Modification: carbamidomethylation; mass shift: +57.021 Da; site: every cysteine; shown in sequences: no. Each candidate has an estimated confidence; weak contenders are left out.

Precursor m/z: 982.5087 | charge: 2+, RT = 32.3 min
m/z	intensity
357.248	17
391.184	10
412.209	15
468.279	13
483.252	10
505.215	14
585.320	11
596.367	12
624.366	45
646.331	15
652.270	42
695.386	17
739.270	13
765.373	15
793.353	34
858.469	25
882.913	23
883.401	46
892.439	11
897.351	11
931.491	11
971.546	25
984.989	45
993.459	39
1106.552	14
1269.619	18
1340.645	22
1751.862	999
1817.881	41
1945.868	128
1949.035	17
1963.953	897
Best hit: IVPASGVAYLTVEDSDVTK
Reliability: 0.99
PTMs: none
Formula: C87H142N20O31
Theoretical neutral mass: 1963.0150 Da
Precursor error: -6.2 ppm
Intensity explained: 49%
Backbone bonds with an ion: 9 of 18
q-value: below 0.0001
Protein's organism: Periconia digitata
Precursor neutral mass: 1963.003 Da
Order taken from the database: I1-V2, P3-S5, G6-V7, E13-T18
What each peak is:
357.248	17	?
391.184	10	?
412.209	15	?
468.279	13	b5
483.252	10	int. PASGVA
505.215	14	?
585.320	11	?
596.367	12	?
624.366	45	b7
646.331	15	?
652.270	42	?
695.386	17	?
739.270	13	?
765.373	15	?
793.353	34	y7
858.469	25	b9
882.913	23	?
883.401	46	?
892.439	11	y8
897.351	11	?
931.491	11	?
971.546	25	b10
984.989	45	?
993.459	39	y9
1106.552	14	y10
1269.619	18	y11
1340.645	22	y12
1751.862	999	y17
1817.881	41	b18
1945.868	128	?
1949.035	17	?
1963.953	897	?

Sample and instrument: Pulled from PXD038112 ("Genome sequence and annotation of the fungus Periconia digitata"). The sample was taken from Periconia digitata. The sample: strain: Y3 (CNCM I-4278); material: mycelium. The digest was prepared with trypsin. Instrument | timsTOF Pro.